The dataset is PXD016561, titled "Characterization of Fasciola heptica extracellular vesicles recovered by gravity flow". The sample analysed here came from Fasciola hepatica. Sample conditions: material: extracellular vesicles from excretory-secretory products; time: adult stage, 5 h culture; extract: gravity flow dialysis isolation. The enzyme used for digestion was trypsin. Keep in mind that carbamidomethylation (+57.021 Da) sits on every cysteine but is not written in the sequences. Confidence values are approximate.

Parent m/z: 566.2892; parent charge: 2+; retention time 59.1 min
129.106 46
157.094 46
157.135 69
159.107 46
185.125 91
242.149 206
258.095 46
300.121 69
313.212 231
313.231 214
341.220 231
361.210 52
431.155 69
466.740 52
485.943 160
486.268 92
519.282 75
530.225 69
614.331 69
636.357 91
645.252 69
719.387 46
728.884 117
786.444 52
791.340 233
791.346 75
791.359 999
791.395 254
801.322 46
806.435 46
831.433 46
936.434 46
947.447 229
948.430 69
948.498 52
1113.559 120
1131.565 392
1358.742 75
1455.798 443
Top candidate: ALGVPSDMVDK
Certainty: 0.90
PTMs: none
Molecular formula: C48H82N12O17S
Calculated monoisotopic mass: 1130.5642 Da
Matched intensity: 47%
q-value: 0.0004
Source protein: Fatty acid-binding protein type 2 (Q7M4G1)
Precursor neutral mass: 1130.564 Da
Peak assignments: 361.210 is y3; 791.359 is y7; 947.447 is y9; 185.125 is b2; 242.149 is b3; 341.220 is b4; 157.135 is a2; 1131.565 is prec; 300.121 is internal-PSD; 431.155 is internal-PSDM; 530.225 is internal-PSDMV; 645.252 is internal-PSDMVD